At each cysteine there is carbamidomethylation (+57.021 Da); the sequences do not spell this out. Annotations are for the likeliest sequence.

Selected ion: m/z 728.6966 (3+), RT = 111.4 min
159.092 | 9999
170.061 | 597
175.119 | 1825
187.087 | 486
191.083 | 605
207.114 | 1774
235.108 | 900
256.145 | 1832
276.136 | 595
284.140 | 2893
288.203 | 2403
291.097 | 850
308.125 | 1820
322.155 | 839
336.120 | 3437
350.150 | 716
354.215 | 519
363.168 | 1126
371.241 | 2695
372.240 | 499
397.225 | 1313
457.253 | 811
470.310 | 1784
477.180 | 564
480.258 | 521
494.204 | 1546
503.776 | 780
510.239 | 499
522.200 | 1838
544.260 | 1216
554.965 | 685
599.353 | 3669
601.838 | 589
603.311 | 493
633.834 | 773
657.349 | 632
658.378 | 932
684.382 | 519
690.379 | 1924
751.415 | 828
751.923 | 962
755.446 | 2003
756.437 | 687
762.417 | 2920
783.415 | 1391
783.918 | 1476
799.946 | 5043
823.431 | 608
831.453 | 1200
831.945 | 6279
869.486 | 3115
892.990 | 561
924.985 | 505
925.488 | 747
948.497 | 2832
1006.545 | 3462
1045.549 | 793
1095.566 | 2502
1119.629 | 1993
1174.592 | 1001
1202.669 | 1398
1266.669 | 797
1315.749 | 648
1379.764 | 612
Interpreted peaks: y1 +R 175.12; y3 +PV 371.24; y4 +V 470.31; y5 +E 599.35; y7 +GV 755.45; y8 +N 869.49; y9 +H 1006.55; y9++ 503.78; y10 +L 1119.63; y11 +M[+15.9949] 1266.67; y11++ 633.83; y12++ +L 690.38; y13++ +W 783.42; y14++ +P 831.95; y15++ +W 924.99; b3 +N[+0.9840]GY 336.12; b4 +W 522.20; y3-NH3 354.22; y11-CH4SO 1202.67; y11-CH4SO++ 601.84; y12-CH4SO 1315.75; y12-CH4SO++ 658.38; y13-CH4SO++ 751.42; y14-CH4SO++ 799.95; y14-NH3++ 823.43; y15-CH4SO++ 892.99; a3 308.13; a4 494.20; int. WP-CO 256.15; int. WP 284.14; int. YW-CO 322.16; int. YW 350.15; int. PWL 397.23; int. PWLM[+15.9949] 544.26; int. PWLM[+15.9949]L 657.35; imm(W) 159.09; y13-CH4SO++ isotope 751.92; y13++ isotope 783.92; y15++ isotope 925.49
Candidates, best first:
1. N[+0.9840]GYWPWLM[+15.9949]LHNGVEVPVR - fairly high
Mods: deamidation on N1 and oxidation on M8
Elemental formula: C102H146N26O26S
Organism: Bombyx mori
Order taken from the database: N1-Y3, G12-V13, P16-V17

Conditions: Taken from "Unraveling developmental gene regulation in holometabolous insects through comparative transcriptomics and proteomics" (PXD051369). Species of origin: Bombyx mori. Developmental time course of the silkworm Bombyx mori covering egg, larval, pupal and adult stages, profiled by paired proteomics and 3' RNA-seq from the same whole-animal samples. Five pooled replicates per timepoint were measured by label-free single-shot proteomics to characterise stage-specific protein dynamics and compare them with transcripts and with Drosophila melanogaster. Conditions of this sample: material: whole animal; time: pupa, day 3 post-pupation; stage: pupa. The protease here was trypsin. Acquisition: HCD on Orbitrap Exploris 480.